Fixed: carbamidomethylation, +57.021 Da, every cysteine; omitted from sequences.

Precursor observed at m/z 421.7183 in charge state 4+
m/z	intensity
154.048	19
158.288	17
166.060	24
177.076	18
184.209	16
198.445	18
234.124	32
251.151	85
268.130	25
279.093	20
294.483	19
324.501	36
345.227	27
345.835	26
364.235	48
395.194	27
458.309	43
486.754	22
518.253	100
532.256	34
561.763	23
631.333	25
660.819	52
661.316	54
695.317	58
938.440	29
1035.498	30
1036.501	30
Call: ILHPTSPGSVYHM(+15.99)TK - probable; IHLPTSPGSVYHM(+15.99)TK - unlikely
These differ by one swap of neighbours.
Modified residues: oxidation on M13
Elemental formula: C75H118N20O22S
Precursor error: -0.6 ppm
Matched intensity: 64%
Bonds covered: 8 of 14
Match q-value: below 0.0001
Organism: Ferrimicrobium acidiphilum
Neutral mass: 1682.844 Da
Termini: one end was not made by the enzyme
Order not shown by the fragments: I1-H3, P4-T5, S9-V10, M13-K15
Fragment ions (best match):
154.048	19	n/a
158.288	17	n/a
166.060	24	n/a
177.076	18	n/a
184.209	16	n/a
198.445	18	n/a
234.124	32	n/a
251.151	85	internal-LH
268.130	25	n/a
279.093	20	n/a
294.483	19	y7³⁺
324.501	36	n/a
345.227	27	n/a
345.835	26	y9³⁺
364.235	48	b3
395.194	27	y3
458.309	43	n/a
486.754	22	n/a
518.253	100	y9²⁺
532.256	34	y4
561.763	23	y10²⁺
631.333	25	n/a
660.819	52	y12²⁺
661.316	54	y12²⁺ iso1
695.317	58	y5
938.440	29	y8
1035.498	30	y9
1036.501	30	y9 iso1

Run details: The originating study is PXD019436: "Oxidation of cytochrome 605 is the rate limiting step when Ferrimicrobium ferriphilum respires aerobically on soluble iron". The biological source of the sample is Ferrimicrobium acidiphilum DSM 19497. Recorded for this sample: strain: DSM 19497; material: cells. Peptides were produced with trypsin as the protease. Tandem mass spectra were obtained on Orbitrap Fusion by means of HCD fragmentation.